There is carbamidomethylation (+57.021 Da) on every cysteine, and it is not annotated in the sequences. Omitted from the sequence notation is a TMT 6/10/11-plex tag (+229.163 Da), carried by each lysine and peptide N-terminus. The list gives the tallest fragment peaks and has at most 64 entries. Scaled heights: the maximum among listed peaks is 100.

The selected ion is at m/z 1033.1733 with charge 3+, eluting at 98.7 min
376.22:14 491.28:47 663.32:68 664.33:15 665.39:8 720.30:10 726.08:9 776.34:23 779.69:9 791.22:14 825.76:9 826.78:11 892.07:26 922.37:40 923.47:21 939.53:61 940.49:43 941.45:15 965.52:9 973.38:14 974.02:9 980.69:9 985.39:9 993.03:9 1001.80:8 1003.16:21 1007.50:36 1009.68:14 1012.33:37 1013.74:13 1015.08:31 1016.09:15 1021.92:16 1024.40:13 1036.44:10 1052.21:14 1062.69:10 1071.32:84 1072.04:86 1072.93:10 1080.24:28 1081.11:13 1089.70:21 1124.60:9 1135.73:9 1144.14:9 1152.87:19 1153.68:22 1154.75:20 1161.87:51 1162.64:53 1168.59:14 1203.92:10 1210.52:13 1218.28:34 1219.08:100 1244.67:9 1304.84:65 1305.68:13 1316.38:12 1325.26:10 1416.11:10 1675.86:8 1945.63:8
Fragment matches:
376.22  y1
491.28  y2
663.32  y4
776.34  y5
939.53  y6
1153.68  y8
720.30  b4
791.22  b5
922.37  b6
973.38  b16++
1161.87  b19++
1218.28  b20++
965.52  y16-H2O++
1244.67  y21-H2O++
825.76  b14-H2O++
1007.50  a7
1080.24  b18++ or y18-NH3++
664.33  y4 iso1
923.47  b6 iso1
940.49  y6 iso1
1154.75  y8 iso1
Possible sequences: {"DCSQAMLN[+0.9840]GDTTSGLYTIYLN[+0.9840]GDK": "70%"}
Precursor neutral mass: 3096.498 Da

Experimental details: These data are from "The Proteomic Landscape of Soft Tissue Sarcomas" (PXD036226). Organism of origin: Homo sapiens. The sample: material: formalin-fixed paraffin-embedded tumour tissue; clinical group: soft tissue sarcoma; mixed: 10 sarcoma patient samples plus pooled reference; fraction: high-pH fraction 04. Cleavage enzyme: trypsin. Fragmentation: CID; instrument: Orbitrap Fusion Lumos. Expect fragment mass errors of up to 0.5 m/z.